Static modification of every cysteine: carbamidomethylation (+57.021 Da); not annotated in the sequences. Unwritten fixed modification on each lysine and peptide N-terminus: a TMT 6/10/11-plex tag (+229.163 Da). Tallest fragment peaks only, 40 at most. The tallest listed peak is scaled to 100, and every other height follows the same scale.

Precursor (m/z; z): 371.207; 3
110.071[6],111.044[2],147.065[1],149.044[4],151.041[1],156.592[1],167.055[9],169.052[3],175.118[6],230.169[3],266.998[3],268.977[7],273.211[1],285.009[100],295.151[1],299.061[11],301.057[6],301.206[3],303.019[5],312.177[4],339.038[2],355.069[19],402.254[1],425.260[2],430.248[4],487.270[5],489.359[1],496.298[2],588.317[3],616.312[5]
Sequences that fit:
* AEGEALHR - high
Modifications: only the fixed ones
Theoretical neutral mass: 1110.5985 Da
Explained intensity: 22%
Bond coverage: 7 of 7
Order taken from the database: none
Identified fragments:
110.07 immonium H
156.59 y2^2
175.12 y1
230.17 tag ion
273.21 a1
295.15 y2-NH3
301.21 b1
312.18 y2
402.25 a2
425.26 y3
430.25 b2
487.27 b3
496.30 y4
588.32 a4
616.31 b4

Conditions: Source organism: Chlamydomonas reinhardtii. Sample details: method: TMT 6-plex, Q Exactive Plus. For digestion, trypsin was used. Which fragmentation method? HCD.